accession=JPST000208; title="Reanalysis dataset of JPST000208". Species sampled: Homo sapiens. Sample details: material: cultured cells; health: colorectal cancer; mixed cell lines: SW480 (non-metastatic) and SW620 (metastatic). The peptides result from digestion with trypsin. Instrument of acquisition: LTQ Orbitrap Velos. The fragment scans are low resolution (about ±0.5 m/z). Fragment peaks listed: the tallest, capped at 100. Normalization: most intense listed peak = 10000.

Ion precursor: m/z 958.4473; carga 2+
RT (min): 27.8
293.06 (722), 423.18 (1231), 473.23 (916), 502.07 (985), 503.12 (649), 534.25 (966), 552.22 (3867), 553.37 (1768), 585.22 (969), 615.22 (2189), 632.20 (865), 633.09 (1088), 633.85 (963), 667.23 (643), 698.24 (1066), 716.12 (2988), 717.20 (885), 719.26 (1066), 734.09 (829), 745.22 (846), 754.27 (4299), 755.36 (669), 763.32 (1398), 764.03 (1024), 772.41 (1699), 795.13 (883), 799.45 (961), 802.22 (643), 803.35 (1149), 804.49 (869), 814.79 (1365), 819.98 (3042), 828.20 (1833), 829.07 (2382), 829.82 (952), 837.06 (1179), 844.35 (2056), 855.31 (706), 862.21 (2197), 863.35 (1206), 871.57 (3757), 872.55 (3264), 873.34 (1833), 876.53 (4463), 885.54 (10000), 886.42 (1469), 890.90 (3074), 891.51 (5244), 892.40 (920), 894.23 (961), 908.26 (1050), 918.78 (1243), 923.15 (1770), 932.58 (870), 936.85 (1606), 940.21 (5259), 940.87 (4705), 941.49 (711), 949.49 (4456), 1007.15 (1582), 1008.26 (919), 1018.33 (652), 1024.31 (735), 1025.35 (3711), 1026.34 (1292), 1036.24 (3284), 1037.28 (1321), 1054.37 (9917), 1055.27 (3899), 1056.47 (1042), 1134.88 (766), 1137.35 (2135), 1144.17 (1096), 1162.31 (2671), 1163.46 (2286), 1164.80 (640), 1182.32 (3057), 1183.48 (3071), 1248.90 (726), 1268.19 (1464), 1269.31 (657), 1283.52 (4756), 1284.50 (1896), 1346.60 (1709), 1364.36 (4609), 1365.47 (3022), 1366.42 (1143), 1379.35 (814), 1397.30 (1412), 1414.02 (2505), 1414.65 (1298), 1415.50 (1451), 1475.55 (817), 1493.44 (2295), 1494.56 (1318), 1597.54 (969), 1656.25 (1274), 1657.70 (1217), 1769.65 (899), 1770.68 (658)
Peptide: ATAEEMTKYHSDEYIK
Conf.: 99%
Elemental formula: C83H126N20O30S
Intensity explained: 51%
Bonds covered: 12 of 15
From protein: Histone deacetylase 2 (HDAC2, Q92769)
Precursor neutral mass: 1914.880 Da
Stretches of unproven order: A1-A3, Y14-I15
Ion assignments: 423.18 = y3, 552.22 = y4, 667.23 = y5, 754.27 = y6, 891.51 = y7, 1054.37 = y8, 1182.32 = y9, 1283.52 = y10, 1414.65 = y11, 772.41 = y12²⁺, 837.06 = y13²⁺, 502.07 = b5, 633.09 = b6, 734.09 = b7, 862.21 = b8, 1025.35 = b9, 1162.31 = b10, 1364.36 = b12, 1493.44 = b13, 1769.65 = b15, 885.54 = b15²⁺, 615.22 = b6-H2O, 716.12 = b7-H2O, 844.35 = b8-H2O, 1475.55 = b13-H2O, 949.49 = prec-H2O²⁺, 553.37 = y4 13C, 717.20 = b7-H2O 13C, 755.36 = y6 13C, 863.35 = b8 13C, 892.40 = y7 13C, 1026.34 = b9 13C, 1055.27 = y8 13C, 1163.46 = b10 13C, 1284.50 = y10 13C, 1365.47 = b12 13C, 1494.56 = b13 13C, 1770.68 = b15 13C